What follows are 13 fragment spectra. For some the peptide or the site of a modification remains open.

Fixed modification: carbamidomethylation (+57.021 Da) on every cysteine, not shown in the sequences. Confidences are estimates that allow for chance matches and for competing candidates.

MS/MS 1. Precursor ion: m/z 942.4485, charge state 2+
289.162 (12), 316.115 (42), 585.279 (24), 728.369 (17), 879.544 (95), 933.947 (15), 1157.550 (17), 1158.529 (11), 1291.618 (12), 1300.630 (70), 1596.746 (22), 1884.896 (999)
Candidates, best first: {"AEDLYENHSVYSSQIK via the M+1 peak": 0.60}
Peak labels: 1291.618 = y11, 316.115 = b3, 1158.529 = b10

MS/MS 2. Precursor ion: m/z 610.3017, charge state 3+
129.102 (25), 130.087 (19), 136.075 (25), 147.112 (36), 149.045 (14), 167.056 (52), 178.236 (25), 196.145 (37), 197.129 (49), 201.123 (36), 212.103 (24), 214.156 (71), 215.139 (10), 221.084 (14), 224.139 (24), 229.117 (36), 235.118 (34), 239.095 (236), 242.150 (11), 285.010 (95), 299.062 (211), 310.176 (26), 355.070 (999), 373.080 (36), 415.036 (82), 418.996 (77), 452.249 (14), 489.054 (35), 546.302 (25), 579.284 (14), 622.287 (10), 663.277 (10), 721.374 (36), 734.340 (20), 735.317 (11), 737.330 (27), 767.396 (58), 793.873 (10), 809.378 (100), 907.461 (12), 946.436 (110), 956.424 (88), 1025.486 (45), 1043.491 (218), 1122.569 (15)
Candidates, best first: {"QIIDLSDPHGEQNAYK via the M+1 peak": 0.90}
Peak labels: 147.112 = y1, 310.176 = y2, 809.378 = y7, 946.436 = y8, 1043.491 = y9, 737.330 = y13²⁺, 793.873 = y14²⁺, 242.150 = b2, 129.102 = y1-H2O, 130.087 = y1-NH3, 734.340 = y6-H2O, 1025.486 = y9-H2O, 224.139 = b2-H2O, 452.249 = b4-H2O, 767.396 = b7-H2O, 214.156 = a2, 136.075 = Y immonium

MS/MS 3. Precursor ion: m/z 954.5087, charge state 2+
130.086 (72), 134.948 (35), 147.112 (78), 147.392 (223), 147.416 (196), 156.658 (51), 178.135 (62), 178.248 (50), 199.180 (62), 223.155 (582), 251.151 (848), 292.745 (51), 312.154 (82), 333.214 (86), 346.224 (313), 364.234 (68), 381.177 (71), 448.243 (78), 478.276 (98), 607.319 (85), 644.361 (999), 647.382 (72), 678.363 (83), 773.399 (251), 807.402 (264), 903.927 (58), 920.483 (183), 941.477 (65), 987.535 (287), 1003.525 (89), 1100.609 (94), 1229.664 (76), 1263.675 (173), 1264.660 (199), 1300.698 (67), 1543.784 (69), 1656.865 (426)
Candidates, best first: {"HLLNEAEITIEPVDSVK via the M+1 peak": 0.99}
Peak labels: 147.112 = y1, 333.214 = y3, 448.243 = y4, 644.361 = y6, 773.399 = y7, 987.535 = y9, 1100.609 = y10, 1229.664 = y11, 1300.698 = y12, 1543.784 = y14, 1656.865 = y15, 251.151 = b2, 364.234 = b3, 478.276 = b4, 607.319 = b5, 678.363 = b6, 807.402 = b7, 920.483 = b8, 130.086 = y1-NH3, 346.224 = b3-H2O, 1003.525 = b9-H2O, 223.155 = a2, 312.154 = internal PVD

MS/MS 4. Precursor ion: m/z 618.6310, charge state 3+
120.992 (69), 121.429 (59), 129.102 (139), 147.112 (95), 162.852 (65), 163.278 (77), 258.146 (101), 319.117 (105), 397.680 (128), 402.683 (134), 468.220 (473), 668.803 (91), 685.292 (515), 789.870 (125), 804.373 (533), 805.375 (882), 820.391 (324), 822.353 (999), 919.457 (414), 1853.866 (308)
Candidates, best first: {"[+43.0058]-SRPEGDHLVWDKDEK": 0.35}
Peak labels: 147.112 = y1, 820.391 = y6, 919.457 = y7, 685.292 = b6, 822.353 = b7, 468.220 = b8²⁺, 789.870 = b13²⁺, 129.102 = y1-H2O, 258.146 = y2-H2O

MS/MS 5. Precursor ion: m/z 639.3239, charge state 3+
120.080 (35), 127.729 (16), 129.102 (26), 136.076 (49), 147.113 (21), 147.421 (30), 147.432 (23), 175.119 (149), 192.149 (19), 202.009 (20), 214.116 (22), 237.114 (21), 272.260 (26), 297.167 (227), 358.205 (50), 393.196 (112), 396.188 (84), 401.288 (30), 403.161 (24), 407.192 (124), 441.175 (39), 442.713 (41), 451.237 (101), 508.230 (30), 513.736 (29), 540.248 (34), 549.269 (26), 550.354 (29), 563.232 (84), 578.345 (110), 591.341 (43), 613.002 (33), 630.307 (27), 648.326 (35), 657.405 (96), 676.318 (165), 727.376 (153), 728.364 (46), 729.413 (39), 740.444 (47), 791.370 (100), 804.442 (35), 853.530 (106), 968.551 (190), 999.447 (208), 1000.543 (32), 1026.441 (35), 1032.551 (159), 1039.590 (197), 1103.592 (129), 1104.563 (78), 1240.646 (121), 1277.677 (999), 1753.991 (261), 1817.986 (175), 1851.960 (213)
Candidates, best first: {"RAS[+79.9663]PALHADLM[+15.9949]QQLLR": 0.98}
Peak labels: 175.119 = y1, 401.288 = y3, 657.405 = y5, 804.442 = y6, 1032.551 = y8, 1103.592 = y9, 1240.646 = y10, 563.232 = b5, 676.318 = b6, 407.192 = b7²⁺, 442.713 = b8²⁺, 999.447 = b9, 740.444 = y6-CH4SO, 853.530 = y7-CH4SO, 968.551 = y8-CH4SO, 1039.590 = y9-CH4SO, 297.167 = b3-H3PO4, 578.345 = b6-H3PO4, 358.205 = b7-H3PO4²⁺, 451.237 = b9-H3PO4²⁺, 648.326 = a6

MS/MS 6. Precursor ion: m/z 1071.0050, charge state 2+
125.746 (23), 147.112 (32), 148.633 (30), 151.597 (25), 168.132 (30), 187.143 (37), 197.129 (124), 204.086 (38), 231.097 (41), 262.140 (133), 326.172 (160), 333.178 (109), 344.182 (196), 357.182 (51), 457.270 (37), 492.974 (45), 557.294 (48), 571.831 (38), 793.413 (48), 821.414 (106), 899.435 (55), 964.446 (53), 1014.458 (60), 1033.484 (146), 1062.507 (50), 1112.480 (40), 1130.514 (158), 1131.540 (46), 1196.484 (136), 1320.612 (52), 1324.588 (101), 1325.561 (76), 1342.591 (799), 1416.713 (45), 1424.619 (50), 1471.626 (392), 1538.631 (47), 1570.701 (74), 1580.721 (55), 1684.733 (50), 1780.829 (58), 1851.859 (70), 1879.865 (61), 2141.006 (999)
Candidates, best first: {"ITELNVEPDGTGLSCSLADK, carrying a sodium ion in place of a proton (+21.982 Da) at an undetermined site": 0.90}
Peak labels: 147.112 = y1, 262.140 = y2, 333.178 = y3, 1320.612 = y13, 1471.626 = y14, 1570.701 = y15, 1684.733 = y16, 899.435 = y17²⁺, 1014.458 = y19²⁺, 344.182 = b3, 457.270 = b4, 821.414 = b7, 1033.484 = b9, 1879.865 = b18, 1780.829 = y17-NH3, 197.129 = b2-H2O, 326.172 = b3-H2O, 187.143 = a2, 793.413 = a7, 1062.507 = p-NH3²⁺, 2141.006 = p

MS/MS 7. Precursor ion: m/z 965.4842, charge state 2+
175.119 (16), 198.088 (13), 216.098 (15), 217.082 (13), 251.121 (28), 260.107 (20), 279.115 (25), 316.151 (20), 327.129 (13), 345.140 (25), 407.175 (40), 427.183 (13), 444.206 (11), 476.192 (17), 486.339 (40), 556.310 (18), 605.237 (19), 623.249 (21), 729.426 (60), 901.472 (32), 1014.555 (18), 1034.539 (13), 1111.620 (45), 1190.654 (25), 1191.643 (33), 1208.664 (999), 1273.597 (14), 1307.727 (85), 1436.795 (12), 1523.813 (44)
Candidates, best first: {"FMQSEVPPLGDQDVLVR": 0.90}
Peak labels: 175.119 = y1, 486.339 = y4, 729.426 = y6, 901.472 = y8, 1014.555 = y9, 1111.620 = y10, 556.310 = y10²⁺, 1208.664 = y11, 1307.727 = y12, 1436.795 = y13, 1523.813 = y14, 279.115 = b2, 407.175 = b3, 623.249 = b5, 1190.654 = y11-H2O, 1191.643 = y11-NH3, 476.192 = b4-H2O, 605.237 = b5-H2O, 251.121 = a2, 198.088 = internal QS-H2O, 216.098 = internal QS, 217.082 = internal SE, 260.107 = internal MQ, 316.151 = internal SEV, 327.129 = internal QSE-H2O, 345.140 = internal QSE, 444.206 = internal QSEV

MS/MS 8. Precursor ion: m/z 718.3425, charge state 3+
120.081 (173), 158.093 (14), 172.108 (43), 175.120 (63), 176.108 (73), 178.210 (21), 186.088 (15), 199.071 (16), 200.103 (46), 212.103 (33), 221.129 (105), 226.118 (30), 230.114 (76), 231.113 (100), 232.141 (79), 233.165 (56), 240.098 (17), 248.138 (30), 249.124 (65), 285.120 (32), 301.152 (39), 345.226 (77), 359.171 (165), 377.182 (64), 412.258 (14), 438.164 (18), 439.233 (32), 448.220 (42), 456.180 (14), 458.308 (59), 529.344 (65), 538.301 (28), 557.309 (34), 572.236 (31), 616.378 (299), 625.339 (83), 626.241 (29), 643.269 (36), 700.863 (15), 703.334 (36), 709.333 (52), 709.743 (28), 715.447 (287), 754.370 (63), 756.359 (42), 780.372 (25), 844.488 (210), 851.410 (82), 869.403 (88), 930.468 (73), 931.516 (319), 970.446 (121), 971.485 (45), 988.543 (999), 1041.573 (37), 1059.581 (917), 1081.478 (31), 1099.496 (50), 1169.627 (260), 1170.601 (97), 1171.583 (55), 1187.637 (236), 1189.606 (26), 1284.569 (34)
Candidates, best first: {"N[+0.9840]GGDNIALINAETDESVTYR": 0.55, "NGGDN[+0.9840]IALINAETDESVTYR": 0.35}
Peak labels for the leading candidate: 175.120 = y1, 439.233 = y3, 538.301 = y4, 625.339 = y5, 754.370 = y6, 869.403 = y7, 970.446 = y8, 1099.496 = y9, 1284.569 = y11, 572.236 = b6, 643.269 = b7, 756.359 = b8, 158.093 = y1-NH3, 1081.478 = y9-H2O, 626.241 = b7-NH3, 851.410 = b9-H2O

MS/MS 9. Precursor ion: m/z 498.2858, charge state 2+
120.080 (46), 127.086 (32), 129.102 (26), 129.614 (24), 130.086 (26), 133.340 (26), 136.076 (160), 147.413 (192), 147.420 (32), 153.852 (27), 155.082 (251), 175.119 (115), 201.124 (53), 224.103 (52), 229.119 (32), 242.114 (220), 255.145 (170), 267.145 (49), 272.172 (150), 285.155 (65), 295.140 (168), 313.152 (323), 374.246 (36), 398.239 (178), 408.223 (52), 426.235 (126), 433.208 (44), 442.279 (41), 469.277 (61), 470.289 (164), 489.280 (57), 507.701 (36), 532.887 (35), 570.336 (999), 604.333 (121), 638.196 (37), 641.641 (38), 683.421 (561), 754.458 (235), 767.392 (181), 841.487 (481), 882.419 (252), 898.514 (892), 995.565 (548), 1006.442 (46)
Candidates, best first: {"PGSALAGAVPR": 0.99}
Peak labels: 175.119 = y1, 272.172 = y2, 442.279 = y4, 570.336 = y6, 683.421 = y7, 754.458 = y8, 841.487 = y9, 898.514 = y10, 155.082 = b2, 242.114 = b3, 313.152 = b4, 426.235 = b5, 255.145 = y2-NH3, 224.103 = b3-H2O, 295.140 = b4-H2O, 408.223 = b5-H2O, 127.086 = a2, 285.155 = a4, 398.239 = a5, 489.280 = p-H2O²⁺, 995.565 = p

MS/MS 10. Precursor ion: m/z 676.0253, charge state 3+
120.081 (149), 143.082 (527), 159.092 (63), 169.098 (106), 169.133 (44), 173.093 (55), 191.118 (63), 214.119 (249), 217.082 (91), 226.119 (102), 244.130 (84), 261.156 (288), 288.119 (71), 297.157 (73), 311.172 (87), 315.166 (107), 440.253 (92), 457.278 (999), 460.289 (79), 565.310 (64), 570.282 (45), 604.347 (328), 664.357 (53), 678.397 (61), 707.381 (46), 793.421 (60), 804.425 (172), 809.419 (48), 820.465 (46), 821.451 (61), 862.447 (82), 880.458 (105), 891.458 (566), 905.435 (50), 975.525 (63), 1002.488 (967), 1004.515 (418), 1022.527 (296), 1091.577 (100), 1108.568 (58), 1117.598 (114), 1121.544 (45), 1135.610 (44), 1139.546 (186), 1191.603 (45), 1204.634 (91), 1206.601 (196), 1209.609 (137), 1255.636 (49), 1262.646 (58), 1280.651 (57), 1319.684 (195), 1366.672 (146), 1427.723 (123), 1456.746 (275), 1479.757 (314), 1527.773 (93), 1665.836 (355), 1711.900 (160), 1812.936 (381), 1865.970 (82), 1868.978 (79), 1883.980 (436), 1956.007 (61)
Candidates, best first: {"AAATALAHLDSISEAFPVNK": 0.99}
Peak labels: 261.156 = y2, 457.278 = y4, 604.347 = y5, 804.425 = y7, 891.458 = y8, 1091.577 = y10, 1206.601 = y11, 1319.684 = y12, 1456.746 = y13, 1527.773 = y14, 1711.900 = y16, 1812.936 = y17, 1883.980 = y18, 143.082 = b2, 214.119 = b3, 315.166 = b4, 707.381 = b8, 820.465 = b9, 1022.527 = b11, 1135.610 = b12, 244.130 = y2-NH3, 440.253 = y4-NH3, 1865.970 = y18-H2O, 297.157 = b4-H2O, 1004.515 = b11-H2O, 1117.598 = b12-H2O, 1204.634 = b13-H2O, 173.093 = internal AT, 217.082 = internal SE, 288.119 = internal SEA, 311.172 = internal PVN, 120.081 = F immonium

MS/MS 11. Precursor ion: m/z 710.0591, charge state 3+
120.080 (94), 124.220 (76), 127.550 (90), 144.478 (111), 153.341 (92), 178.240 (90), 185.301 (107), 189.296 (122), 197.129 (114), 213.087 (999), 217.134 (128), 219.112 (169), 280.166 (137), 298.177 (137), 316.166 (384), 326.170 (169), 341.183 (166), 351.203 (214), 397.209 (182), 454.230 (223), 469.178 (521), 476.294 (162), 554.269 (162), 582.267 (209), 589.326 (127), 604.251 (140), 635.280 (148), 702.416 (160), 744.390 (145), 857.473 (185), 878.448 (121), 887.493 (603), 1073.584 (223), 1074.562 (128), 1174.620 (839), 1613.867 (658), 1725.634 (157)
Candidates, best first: {"VPFAVPDKVTWGQLAETLR via the M+1 peak": 0.90}
Peak labels: 589.326 = y5, 702.416 = y6, 887.493 = y8, 1073.584 = y9, 1174.620 = y10, 1613.867 = y14, 197.129 = b2, 316.166 = internal PFA, 341.183 = internal PDK, 120.080 = F immonium

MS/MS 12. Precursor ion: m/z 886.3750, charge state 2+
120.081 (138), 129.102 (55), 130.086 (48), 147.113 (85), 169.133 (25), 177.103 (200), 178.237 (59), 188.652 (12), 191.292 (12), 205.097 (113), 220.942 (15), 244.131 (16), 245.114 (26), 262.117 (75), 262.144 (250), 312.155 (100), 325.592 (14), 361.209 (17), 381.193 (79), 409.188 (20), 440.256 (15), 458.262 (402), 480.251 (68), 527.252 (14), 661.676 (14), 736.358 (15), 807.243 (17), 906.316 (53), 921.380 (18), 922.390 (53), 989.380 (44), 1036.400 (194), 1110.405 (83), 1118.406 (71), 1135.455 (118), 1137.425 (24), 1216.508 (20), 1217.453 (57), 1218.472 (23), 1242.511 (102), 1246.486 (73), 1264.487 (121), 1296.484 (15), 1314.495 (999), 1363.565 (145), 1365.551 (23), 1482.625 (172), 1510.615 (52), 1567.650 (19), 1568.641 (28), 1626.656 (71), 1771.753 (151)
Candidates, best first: {"GFGFVEFDDYDPVDK with a sodium ion in place of a proton (+21.982 Da); the site is not settled": 0.90}
Peak labels: 147.113 = y1, 262.144 = y2, 361.209 = y3, 458.262 = y4, 736.358 = y6, 1135.455 = y9, 1264.487 = y10, 1363.565 = y11, 1567.650 = y13, 205.097 = b2, 262.117 = b3, 409.188 = b4, 921.380 = b8, 1036.400 = b9, 1314.495 = b11, 1510.615 = b13, 129.102 = y1-H2O, 130.086 = y1-NH3, 244.131 = y2-H2O, 245.114 = y2-NH3, 440.256 = y4-H2O, 1246.486 = y10-H2O, 1296.484 = b11-H2O, 177.103 = a2, 381.193 = a4, 1482.625 = a13, 1771.753 = p, 312.155 = internal DPV, 120.081 = F immonium, 1568.641 = y13+i

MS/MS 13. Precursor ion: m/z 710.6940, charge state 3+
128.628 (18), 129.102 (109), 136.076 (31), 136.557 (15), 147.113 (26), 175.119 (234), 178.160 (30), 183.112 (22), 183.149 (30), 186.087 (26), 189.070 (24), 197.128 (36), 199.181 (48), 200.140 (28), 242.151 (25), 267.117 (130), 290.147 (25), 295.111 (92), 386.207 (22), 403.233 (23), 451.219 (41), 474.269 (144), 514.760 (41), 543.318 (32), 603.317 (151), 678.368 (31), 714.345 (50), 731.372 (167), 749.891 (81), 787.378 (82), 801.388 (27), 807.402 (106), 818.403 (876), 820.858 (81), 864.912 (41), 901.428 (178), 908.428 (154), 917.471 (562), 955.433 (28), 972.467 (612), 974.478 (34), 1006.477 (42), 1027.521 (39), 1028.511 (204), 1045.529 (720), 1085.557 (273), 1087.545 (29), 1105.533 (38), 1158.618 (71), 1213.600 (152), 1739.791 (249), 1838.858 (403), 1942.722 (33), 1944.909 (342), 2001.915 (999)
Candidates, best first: {"KVTVDN[+0.9840]ENAIQVSQEALDR": 0.85, "KVTVDNEN[+0.9840]AIQVSQEALDR": 0.10}
Peak labels for the leading candidate: 175.119 = y1, 290.147 = y2, 403.233 = y3, 474.269 = y4, 603.317 = y5, 731.372 = y6, 818.403 = y7, 917.471 = y8, 1045.529 = y9, 1158.618 = y10, 543.318 = b5, 787.378 = b7, 901.428 = b8, 451.219 = b8²⁺, 972.467 = b9, 1085.557 = b10, 1213.600 = b11, 386.207 = y3-NH3, 714.345 = y6-NH3, 1027.521 = y9-H2O, 1028.511 = y9-NH3, 514.760 = y9-NH3²⁺, 955.433 = b9-NH3, 186.087 = internal NA, 242.151 = internal IQ

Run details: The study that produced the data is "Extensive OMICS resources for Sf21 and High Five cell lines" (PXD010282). The study's record names Spodoptera frugiperda and Trichoplusia ni. The enzyme used for digestion was trypsin. Fragment m/z values are singly charged equivalents where a charge could be assigned, and as recorded otherwise.